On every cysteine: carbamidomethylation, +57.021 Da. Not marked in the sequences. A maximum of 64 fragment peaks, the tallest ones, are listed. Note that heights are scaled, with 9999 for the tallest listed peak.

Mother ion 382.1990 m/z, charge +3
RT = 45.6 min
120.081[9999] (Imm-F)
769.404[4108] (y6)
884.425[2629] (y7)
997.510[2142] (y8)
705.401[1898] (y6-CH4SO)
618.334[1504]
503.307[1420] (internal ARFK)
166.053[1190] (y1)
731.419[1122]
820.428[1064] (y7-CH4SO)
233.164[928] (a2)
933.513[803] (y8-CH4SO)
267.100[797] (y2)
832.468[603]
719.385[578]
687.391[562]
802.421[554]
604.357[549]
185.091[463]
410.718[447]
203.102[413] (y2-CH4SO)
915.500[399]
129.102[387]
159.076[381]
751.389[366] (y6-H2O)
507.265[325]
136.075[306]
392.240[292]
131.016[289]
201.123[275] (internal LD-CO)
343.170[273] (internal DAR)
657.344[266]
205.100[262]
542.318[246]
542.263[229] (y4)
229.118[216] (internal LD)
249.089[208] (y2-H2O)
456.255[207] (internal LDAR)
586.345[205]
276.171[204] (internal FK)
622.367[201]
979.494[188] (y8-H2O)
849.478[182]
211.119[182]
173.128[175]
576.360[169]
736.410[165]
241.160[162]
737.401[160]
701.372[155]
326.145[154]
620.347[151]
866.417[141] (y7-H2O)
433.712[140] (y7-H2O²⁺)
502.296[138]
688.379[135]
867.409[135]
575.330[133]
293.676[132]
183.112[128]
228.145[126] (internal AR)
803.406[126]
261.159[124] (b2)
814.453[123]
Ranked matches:
#1 FLDARFKTM(ox): 99%
Monoisotopic mass: 1143.5747 Da
Backbone bonds with an ion: 6 of 8
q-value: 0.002
From protein: Leucyl-cystinyl aminopeptidase (LNPEP, Q9UIQ6)
Residues: 511-519
Stretches of unproven order: A4-R5, F6-K7

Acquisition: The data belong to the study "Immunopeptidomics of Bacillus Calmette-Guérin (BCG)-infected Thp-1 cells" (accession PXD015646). Recorded for this sample: organism: Homo sapiens infected with Mycobacterium bovis BCG; strain: THP-1; material: macrophage-like cells (PMA-differentiated); treatment: infection with BCG-GFP; extract: HLA class I-bound peptides (W6/32 immunoprecipitation); fraction: pooled even HPLC fractions. The peptides went into the measurement without being digested by a protease. MS used: Orbitrap Fusion Lumos.